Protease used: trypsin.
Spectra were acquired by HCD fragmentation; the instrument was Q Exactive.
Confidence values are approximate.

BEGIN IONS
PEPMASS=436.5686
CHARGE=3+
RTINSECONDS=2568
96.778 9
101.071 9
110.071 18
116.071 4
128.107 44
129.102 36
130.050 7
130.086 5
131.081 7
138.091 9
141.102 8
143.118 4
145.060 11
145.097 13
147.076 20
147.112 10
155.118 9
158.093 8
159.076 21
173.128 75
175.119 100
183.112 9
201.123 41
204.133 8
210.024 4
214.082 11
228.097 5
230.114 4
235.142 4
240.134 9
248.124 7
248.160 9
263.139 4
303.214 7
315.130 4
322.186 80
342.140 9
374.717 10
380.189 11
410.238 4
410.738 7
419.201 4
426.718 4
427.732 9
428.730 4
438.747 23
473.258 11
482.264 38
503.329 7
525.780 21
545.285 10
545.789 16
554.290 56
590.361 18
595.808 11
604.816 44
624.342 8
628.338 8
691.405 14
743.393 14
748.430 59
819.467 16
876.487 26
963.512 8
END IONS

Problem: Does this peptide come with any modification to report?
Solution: None.

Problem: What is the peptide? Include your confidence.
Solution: {"VTGSSGAGTSTVKR": "99%"}

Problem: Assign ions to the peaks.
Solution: int. TG-CO = 131.081, int. GS = 145.060, y1-NH3 = 158.093, int. TG = 159.076, a2 = 173.128, y1 = 175.119, b2-H2O = 183.112, b2 = 201.123, int. AGT = 230.114, b3-H2O = 240.134, y2 = 303.214, y7++ = 374.717, y8++ = 410.238, y9++ = 438.747, y10-H2O++ = 473.258, y10++ = 482.264, y4 = 503.329, y11++ = 525.780, y12-H2O++ = 545.285, y12++ = 554.290, y5 = 590.361, y13-H2O++ = 595.808, y13++ = 604.816, y6 = 691.405, y7 = 748.430, y8 = 819.467, y9 = 876.487, y10 = 963.512

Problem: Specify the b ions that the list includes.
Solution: b2.

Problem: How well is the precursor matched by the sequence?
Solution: Referenced to the computed m/z of 436.5686, the error is -0.1 ppm.